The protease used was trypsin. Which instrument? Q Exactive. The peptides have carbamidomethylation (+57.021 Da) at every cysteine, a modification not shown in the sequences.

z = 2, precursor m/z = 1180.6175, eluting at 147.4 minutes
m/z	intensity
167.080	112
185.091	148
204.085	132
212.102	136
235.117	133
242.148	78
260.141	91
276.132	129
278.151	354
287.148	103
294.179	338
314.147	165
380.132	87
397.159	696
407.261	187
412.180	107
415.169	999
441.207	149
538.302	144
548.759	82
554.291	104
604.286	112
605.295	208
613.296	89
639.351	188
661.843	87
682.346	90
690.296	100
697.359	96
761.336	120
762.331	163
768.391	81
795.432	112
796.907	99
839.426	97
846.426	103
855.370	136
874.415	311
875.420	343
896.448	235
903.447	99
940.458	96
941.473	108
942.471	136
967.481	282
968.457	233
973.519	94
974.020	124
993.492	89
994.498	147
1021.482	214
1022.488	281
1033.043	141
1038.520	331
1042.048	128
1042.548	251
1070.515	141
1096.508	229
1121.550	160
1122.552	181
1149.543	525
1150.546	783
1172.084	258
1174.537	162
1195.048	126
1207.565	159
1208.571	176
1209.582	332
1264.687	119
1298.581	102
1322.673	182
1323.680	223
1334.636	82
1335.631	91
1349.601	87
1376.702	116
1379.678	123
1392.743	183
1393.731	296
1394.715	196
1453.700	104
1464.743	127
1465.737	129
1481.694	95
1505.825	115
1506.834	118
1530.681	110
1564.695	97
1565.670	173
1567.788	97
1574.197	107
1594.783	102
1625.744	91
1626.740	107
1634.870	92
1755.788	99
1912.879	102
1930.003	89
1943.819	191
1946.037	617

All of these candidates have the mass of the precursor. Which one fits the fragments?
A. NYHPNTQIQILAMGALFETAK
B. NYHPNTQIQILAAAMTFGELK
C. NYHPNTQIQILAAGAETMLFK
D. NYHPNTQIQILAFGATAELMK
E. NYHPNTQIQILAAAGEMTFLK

Answer: C
Matched b and y ions per candidate: 18 for A, 21 for B, 26 for C, 19 for D and 24 for E.

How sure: 0.90
Fragment matches:
| m/z | ion |
|---|---|
| 294.18 | y2 |
| 407.26 | y3 |
| 538.30 | y4 |
| 639.35 | y5 |
| 768.39 | y6 |
| 839.43 | y7 |
| 896.45 | y8 |
| 967.48 | y9 |
| 1038.52 | y10 |
| 1264.69 | y12 |
| 1392.74 | y13 |
| 1505.83 | y14 |
| 1946.04 | y18 |
| 973.52 | y18++ |
| 1042.05 | y19++ |
| 415.17 | b3 |
| 855.37 | b7 |
| 968.46 | b8 |
| 1096.51 | b9 |
| 1209.58 | b10 |
| 605.30 | b10++ |
| 1322.67 | b11 |
| 661.84 | b11++ |
| 697.36 | b12++ |
| 1464.74 | b13 |
| 796.91 | b15++ |
| 1021.48 | y10-NH3 |
| 1033.04 | y19-H2O++ |
| 397.16 | b3-H2O |
| 1376.70 | b12-NH3 |
| 903.45 | b17-NH3++ |
| 940.46 | a8 |
| 1172.08 | precursor-NH3++ |
| 212.10 | int PN |
| 235.12 | int HP |
| 242.15 | int QI |
| 441.21 | int PNTQ |
| 554.29 | int PNTQI |
| 682.35 | int PNTQIQ |
| 974.02 | y18++ iso1 |
| 1042.55 | y19++ iso1 |
| 1323.68 | b11 iso1 |
| 1465.74 | b13 iso1 |
| 1506.83 | y14 iso1 |